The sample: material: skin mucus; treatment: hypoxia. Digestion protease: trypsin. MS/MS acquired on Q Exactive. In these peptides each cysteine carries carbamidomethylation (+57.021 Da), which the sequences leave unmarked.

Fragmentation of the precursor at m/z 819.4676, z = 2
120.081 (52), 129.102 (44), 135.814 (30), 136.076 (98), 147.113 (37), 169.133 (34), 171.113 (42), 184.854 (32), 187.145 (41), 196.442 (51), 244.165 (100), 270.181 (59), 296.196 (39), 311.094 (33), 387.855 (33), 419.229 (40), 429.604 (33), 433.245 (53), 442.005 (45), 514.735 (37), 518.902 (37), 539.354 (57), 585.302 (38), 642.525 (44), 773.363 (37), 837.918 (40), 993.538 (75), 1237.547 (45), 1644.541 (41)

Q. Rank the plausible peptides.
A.
1. LGVYVIGFSYPVVPK (confidence 99%)

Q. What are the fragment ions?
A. imm(F) at 120.081 | y1-H2O at 129.102 | imm(Y) at 136.076 | y1 at 147.113 | b2 at 171.113 | y2 at 244.165 | b3 at 270.181 | internal-PVV at 296.196 | internal-GVYV at 419.229 | b4 at 433.245 | y5 at 539.354 | y9 at 993.538

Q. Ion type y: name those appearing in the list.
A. y1, y2, y5 and y9.